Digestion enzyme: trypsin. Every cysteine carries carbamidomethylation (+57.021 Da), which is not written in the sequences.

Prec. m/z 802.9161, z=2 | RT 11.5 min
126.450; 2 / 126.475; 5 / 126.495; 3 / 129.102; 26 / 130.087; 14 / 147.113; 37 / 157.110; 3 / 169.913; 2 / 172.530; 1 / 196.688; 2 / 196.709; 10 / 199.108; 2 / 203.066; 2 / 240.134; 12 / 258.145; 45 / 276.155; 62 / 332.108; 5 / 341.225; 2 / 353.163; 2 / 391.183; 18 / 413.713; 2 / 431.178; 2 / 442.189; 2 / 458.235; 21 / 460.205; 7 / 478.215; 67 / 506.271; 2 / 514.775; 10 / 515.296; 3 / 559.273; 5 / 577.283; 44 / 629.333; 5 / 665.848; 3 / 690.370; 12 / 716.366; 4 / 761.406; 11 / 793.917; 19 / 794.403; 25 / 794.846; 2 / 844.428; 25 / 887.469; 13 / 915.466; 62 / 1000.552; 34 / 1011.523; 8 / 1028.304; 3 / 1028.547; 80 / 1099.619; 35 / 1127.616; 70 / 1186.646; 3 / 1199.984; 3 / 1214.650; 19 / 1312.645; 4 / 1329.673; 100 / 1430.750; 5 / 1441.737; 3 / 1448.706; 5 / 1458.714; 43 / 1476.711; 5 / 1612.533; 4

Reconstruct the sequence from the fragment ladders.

In neutral form, the 2+ precursor at m/z 802.9161 has a mass of 1603.818 Da.

Starting from water plus a proton (19.018), the y series reads from the C-terminus:
y1 147.113: +128.095 = K
y2 276.155: +129.042 = E
y3 391.183: +115.028 = D
y4 478.215: +87.032 = S
y5 577.283: +99.068 = V
y6 690.370: +113.087 = L/I
y7 761.406: +71.036 = A
y(n) 1448.706: +687.300 = an unread stretch
Spacing between the final y ion and MH+: 156.12 = R

Reading from the N-terminal end, the b series starts at a proton (1.007):
b(n) 341.225: +340.218 = an unread stretch
b(n) 515.296: +174.071 = possibly S + S
b(n) 629.333: +114.037 = N
b(n) 716.366: +87.033 = S
b(n) 844.428: +128.062 = Q
b(n) 915.466: +71.038 = A
b(n) 1028.547: +113.081 = L/I
b(n) 1127.616: +99.069 = V
b(n) 1214.650: +87.034 = S
b(n) 1329.673: +115.023 = D
b(n) 1458.714: +129.041 = E
Last b ion to whole peptide (MH+, less water): 128.10 = K

b 341.225 plus y 1448.706 differs from the neutral mass plus two protons by 184.10 = a gap (could be P + S, in either order)

Putting the steps together: R[gap 184.10][gap 174.071]NSQALVSDEK. This is not a full sequence. L stands for leucine or isoleucine, which have the same mass.

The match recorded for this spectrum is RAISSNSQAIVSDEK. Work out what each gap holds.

184.10 = AI (calculated 184.121)
174.071 = SS (calculated 174.064)
Total: 1603.817 Da calculated, 1603.818 Da from the precursor.

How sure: 99%
Marked peaks: 147.11 [y1]; 276.16 [y2]; 391.18 [y3]; 478.22 [y4]; 577.28 [y5]; 690.37 [y6]; 761.41 [y7]; 1448.71 [y14]; 341.23 [b3]; 515.30 [b5]; 629.33 [b6]; 716.37 [b7]; 844.43 [b8]; 915.47 [b9]; 458.24 [b9++]; 1028.55 [b10]; 514.78 [b10++]; 1127.62 [b11]; 1214.65 [b12]; 1329.67 [b13]; 1458.71 [b14]; 129.10 [y1-H2O]; 130.09 [y1-NH3]; 258.15 [y2-H2O]; 460.21 [y4-H2O]; 559.27 [y5-H2O]; 413.71 [b8-H2O++]; 1011.52 [b10-NH3]; 506.27 [b10-NH3++]; 1312.65 [b13-NH3]; 887.47 [a9]; 1000.55 [a10]; 1099.62 [a11]; 1186.65 [a12]; 793.92 [p-H2O++]; 794.40 [p-NH3++]; 203.07 [int SD]; 332.11 [int SDE]; 431.18 [int VSDE]